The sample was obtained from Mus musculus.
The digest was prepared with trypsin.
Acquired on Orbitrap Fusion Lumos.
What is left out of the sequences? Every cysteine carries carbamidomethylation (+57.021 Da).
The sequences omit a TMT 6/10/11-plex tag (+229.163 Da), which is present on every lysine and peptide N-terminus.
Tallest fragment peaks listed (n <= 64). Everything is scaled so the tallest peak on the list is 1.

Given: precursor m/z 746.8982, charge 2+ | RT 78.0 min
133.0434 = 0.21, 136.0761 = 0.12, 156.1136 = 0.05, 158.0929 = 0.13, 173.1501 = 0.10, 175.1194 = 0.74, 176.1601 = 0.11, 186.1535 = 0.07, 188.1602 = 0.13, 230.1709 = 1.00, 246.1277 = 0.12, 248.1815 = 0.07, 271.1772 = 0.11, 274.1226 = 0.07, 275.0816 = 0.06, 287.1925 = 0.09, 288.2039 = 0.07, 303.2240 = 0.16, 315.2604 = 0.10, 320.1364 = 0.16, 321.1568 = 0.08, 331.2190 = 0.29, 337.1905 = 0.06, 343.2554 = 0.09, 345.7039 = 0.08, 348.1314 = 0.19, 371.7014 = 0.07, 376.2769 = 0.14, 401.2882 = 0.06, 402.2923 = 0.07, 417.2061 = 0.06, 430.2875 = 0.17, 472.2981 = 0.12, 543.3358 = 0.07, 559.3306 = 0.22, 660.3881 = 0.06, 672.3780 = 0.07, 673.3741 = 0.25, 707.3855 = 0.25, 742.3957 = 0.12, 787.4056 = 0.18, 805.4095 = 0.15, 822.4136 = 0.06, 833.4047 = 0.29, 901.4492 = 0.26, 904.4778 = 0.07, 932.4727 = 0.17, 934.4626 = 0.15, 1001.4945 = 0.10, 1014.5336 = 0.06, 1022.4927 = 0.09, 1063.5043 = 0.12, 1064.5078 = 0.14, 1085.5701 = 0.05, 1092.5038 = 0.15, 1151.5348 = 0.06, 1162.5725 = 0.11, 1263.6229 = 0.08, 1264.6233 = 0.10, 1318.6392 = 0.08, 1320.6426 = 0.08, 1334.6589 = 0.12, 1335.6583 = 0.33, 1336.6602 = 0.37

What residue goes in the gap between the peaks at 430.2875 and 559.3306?
The interval measures 129.0431 and matches glutamate (E), residue mass 129.0426.

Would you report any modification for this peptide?
None.

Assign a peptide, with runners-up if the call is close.
1) TVENCVCILR (99%)

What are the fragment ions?
175.12 [y1], 288.20 [y2], 401.29 [y3], 660.39 [y5], 934.46 [y7], 1063.50 [y8], 1162.57 [y9], 331.22 [b1], 430.29 [b2], 559.33 [b3], 673.37 [b4], 833.40 [b5], 932.47 [b6], 1092.50 [b7], 158.09 [y1-NH3], 271.18 [y2-NH3], 303.22 [a1], 402.29 [a2], 805.41 [a5], 904.48 [a6], 1064.51 [a7], 133.04 [imm. C(cam)], 230.17 [intact tag]

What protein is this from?
Catenin delta-2 (Ctnnd2, O35927), residues 757 to 766.

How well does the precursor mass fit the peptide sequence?
Computed m/z 746.8943, giving +5.2 ppm error.